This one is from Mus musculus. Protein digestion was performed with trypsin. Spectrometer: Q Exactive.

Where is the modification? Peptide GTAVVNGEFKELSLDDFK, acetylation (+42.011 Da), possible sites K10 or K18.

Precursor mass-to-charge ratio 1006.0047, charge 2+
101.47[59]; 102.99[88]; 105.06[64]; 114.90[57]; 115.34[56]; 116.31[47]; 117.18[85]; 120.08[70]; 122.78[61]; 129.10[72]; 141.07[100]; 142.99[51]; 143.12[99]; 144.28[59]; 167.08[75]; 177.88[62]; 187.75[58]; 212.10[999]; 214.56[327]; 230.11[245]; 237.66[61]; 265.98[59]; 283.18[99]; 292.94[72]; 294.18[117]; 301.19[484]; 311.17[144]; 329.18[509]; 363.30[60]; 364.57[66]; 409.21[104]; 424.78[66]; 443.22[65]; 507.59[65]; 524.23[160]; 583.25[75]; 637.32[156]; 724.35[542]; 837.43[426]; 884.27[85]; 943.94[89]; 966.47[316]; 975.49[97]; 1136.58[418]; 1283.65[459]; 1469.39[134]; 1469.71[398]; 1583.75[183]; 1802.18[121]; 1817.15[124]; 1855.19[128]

What is seen for y6 at 724.35, y7 at 837.43 and y8 at 966.47 fits K10 and does not fit K18. The site turns out to be K10: GTAVVNGEFK(ac)ELSLDDFK.

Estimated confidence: 99%
Ions assigned: 294.18 = y2 | 409.21 = y3 | 524.23 = y4 | 637.32 = y5 | 724.35 = y6 | 837.43 = y7 | 966.47 = y8 | 1136.58 = y9 | 1283.65 = y10 | 1469.71 = y12 | 1583.75 = y13 | 230.11 = b3 | 329.18 = b4 | 129.10 = y1-H2O | 141.07 = b2-H2O | 212.10 = b3-H2O | 311.17 = b4-H2O | 301.19 = a4 | 120.08 = imm. F | 143.12 = imm. K(ac)